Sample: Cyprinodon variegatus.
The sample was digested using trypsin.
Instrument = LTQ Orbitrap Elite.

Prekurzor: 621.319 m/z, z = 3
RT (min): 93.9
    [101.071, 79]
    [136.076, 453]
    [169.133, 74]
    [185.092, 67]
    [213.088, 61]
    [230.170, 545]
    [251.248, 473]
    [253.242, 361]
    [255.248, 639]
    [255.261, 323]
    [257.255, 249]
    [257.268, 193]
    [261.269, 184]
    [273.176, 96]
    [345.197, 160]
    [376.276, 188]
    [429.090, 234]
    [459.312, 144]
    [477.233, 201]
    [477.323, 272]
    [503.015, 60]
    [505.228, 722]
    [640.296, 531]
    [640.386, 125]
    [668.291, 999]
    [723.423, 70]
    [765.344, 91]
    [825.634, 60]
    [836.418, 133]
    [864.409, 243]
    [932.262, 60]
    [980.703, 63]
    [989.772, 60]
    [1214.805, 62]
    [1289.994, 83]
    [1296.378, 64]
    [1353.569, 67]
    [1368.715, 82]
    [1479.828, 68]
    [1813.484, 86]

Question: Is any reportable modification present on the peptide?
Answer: Yes. Present: a TMT 6/10/11-plex tag on the N-terminus, carbamidomethylation on C2 and a TMT 6/10/11-plex tag on K11.

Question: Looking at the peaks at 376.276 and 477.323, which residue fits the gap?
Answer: The gap is 101.047, which matches threonine (T), residue mass 101.048.

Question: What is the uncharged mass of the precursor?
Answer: Mass (neutral) 1860.935 Da, computed as (m/z − 1.00728) × 3.

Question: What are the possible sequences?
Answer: (+229.16)-DC(+57.02)YPVQETYTK(+229.16) - near certain, 99%

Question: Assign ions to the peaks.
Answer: imm. Q 101.07, imm. Y 136.08, intact tag 230.17, b1 345.20, y1 376.28, y2-H2O 459.31, a2 477.23, y2 477.32, b2 505.23, a3 640.30, y3 640.39, b3 668.29, y4-H2O 723.42, b4 765.34, a5 836.42, b5 864.41

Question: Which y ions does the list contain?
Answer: y1, y2 and y3.